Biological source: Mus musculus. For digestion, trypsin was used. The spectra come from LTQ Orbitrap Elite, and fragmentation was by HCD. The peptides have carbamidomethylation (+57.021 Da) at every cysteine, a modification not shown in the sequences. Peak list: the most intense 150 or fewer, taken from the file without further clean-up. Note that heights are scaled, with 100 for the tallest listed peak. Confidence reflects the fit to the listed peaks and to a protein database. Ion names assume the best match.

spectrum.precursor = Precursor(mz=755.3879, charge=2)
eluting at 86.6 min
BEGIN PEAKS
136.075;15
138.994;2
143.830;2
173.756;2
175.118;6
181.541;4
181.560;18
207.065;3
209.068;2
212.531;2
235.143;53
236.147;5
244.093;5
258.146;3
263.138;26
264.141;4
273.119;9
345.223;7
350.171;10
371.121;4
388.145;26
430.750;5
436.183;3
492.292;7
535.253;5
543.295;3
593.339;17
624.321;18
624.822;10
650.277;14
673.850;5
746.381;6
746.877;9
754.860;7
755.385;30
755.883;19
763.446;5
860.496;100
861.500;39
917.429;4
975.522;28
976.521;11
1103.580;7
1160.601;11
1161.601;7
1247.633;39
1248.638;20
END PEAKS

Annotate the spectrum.
175.118 → y_1
345.223 → y_3
492.292 → y_4
593.339 → y_5
763.446 → y_7
860.496 → y_8
430.750 → y_8^2
975.522 → y_9
1103.580 → y_10
1160.601 → y_11
1247.633 → y_12
624.321 → y_12^2
673.850 → y_13^2
263.138 → b_2
350.171 → b_3
535.253 → b_5
650.277 → b_6
917.429 → b_9
235.143 → a_2
746.381 → precursor-H2O^2
746.877 → precursor-NH3^2
755.385 → precursor^2
244.093 → int(QD)
273.119 → int(SGQ)
388.145 → int(SGQD)
136.075 → imm Y
236.147 → a_2 iso1
264.141 → b_2 iso1
624.822 → y_12^2 iso1
755.883 → precursor^2 iso1
861.500 → y_8 iso1
976.521 → y_9 iso1
1161.601 → y_11 iso1
1248.638 → y_12 iso1

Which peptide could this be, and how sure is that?
YVSGQDPGLTFGIR
Conf.: very high

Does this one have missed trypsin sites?
Zero.